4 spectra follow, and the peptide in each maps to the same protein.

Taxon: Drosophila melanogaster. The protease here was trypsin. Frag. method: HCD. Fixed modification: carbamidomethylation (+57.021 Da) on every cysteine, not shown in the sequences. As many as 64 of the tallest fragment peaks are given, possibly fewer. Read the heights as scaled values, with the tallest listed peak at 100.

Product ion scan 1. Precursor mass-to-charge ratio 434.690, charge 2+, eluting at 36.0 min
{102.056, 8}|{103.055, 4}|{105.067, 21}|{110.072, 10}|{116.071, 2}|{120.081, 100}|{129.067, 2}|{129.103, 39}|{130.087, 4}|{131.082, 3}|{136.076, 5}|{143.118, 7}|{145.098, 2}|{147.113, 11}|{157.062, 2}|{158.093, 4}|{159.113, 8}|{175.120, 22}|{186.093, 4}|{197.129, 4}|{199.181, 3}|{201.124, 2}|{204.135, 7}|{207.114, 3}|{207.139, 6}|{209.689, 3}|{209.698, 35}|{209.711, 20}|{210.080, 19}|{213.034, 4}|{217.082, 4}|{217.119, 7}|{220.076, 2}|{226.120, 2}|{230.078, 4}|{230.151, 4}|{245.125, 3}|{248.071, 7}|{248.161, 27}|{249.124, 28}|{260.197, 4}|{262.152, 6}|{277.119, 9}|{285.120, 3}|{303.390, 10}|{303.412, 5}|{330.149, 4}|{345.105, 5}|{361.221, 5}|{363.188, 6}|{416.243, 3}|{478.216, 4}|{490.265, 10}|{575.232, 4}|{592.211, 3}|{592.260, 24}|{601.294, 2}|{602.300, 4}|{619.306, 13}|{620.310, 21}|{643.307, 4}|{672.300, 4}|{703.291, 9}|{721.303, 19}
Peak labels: 147.113 [y1], 248.161 [y2], 363.188 [y3], 478.216 [y4], 592.260 [y5], 721.303 [y6], 277.119 [b2], 129.103 [y1-H2O], 130.087 [y1-NH3], 230.151 [y2-H2O], 575.232 [y5-NH3], 703.291 [y6-H2O], 249.124 [a2], 345.105 [internal-NDD], 102.056 [E immonium], 120.081 [F immonium]
What it could be:
1) FENDDTK [secure, 99%]

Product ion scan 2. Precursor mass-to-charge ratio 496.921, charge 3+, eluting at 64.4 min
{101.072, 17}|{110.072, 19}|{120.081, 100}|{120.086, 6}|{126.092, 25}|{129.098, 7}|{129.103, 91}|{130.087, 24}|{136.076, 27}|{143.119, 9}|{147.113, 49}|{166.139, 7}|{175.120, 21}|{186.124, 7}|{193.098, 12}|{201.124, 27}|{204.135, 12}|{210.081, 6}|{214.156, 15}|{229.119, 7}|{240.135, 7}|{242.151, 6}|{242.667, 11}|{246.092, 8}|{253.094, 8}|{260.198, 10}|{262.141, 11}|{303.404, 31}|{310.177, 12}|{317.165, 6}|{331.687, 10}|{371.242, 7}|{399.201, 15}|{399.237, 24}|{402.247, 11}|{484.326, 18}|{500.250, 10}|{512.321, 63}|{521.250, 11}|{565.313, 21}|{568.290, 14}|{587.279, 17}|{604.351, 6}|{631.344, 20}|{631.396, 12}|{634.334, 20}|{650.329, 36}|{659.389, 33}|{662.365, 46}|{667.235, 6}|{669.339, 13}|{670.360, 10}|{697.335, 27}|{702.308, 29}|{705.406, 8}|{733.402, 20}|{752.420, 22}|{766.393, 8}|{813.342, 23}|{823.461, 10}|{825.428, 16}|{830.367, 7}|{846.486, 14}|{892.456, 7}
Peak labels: 147.113 [y1], 262.141 [y2], 399.201 [y3], 500.250 [y4], 587.279 [y5], 702.308 [y6], 830.367 [y7], 399.237 [b3], 512.321 [b4], 659.389 [b5], 129.103 [y1-H2O], 130.087 [y1-NH3], 813.342 [y7-NH3], 371.242 [a3], 484.326 [a4], 631.396 [a5], 101.072 [Q immonium], 110.072 [H immonium], 120.081 [F immonium]
What it could be:
1) LREIFQDSTHDK [secure, 99%]

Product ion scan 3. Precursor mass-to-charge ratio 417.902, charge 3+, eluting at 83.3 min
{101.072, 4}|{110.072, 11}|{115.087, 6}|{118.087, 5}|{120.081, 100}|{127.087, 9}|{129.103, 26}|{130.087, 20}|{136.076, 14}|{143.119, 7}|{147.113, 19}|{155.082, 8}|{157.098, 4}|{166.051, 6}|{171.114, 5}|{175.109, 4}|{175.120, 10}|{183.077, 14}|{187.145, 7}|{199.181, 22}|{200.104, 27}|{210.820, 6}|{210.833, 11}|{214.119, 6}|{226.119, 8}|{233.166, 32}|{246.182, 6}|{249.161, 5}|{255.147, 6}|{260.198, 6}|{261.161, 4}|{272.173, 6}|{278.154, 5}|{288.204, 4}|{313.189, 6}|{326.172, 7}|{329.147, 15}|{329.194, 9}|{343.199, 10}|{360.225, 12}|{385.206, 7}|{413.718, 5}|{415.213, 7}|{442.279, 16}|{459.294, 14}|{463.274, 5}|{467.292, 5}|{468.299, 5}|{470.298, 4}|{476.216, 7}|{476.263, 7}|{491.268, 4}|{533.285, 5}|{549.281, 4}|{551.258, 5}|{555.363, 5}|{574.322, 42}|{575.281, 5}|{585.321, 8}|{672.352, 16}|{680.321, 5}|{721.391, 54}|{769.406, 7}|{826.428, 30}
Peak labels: 147.113 [y1], 278.154 [y2], 415.213 [y3], 585.321 [y5], 672.352 [y6], 769.406 [y7], 385.206 [y7^2], 826.428 [y8], 413.718 [y8^2], 200.104 [b2], 313.189 [b3], 129.103 [y1-H2O], 130.087 [y1-NH3], 183.077 [b2-NH3], 101.072 [Q immonium], 110.072 [H immonium]
What it could be:
1) AQLIGPSGLHMK [secure, 99%]

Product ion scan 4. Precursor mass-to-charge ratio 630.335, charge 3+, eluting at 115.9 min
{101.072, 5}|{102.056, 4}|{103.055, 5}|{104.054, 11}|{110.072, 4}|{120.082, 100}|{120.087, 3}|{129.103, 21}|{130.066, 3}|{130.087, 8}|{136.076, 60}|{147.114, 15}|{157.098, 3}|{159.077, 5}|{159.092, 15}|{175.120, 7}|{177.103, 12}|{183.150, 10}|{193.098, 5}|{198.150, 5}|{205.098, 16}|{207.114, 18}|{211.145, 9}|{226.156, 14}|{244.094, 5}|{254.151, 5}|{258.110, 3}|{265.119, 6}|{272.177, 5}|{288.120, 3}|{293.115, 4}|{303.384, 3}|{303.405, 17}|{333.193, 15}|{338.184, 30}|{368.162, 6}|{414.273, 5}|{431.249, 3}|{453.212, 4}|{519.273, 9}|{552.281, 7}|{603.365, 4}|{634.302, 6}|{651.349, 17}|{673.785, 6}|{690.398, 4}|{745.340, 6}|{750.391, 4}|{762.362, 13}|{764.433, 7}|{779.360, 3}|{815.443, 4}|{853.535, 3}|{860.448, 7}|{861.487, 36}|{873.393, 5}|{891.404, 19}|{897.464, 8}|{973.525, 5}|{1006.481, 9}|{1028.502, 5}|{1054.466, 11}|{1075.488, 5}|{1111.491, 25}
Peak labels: 175.120 [y1], 338.184 [y2], 453.212 [y3], 552.281 [y4], 651.349 [y5], 764.433 [y6], 861.487 [y7], 431.249 [y7^2], 750.391 [b8], 897.464 [b9], 1028.502 [b10], 177.103 [internal-GF-CO], 183.150 [internal-PL-CO], 205.098 [internal-GF], 211.145 [internal-PL], 226.156 [internal-KP], 101.072 [Q immonium], 104.054 [M immonium], 120.082 [F immonium], 136.076 [Y immonium]
What it could be:
1) AKPNPGQGFMPLVVDYR [secure, 99%]

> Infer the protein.
polyribonucleotide nucleotidyltransferase (PNPase, Q5U1D1).

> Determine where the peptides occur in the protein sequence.
AKPNPGQGFMPLVVDYR (84-100), LREIFQDSTHDK (292-303), FENDDTK (515-521), AQLIGPSGLHMK (617-628).

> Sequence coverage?
48 of 771 residues, which is 6%.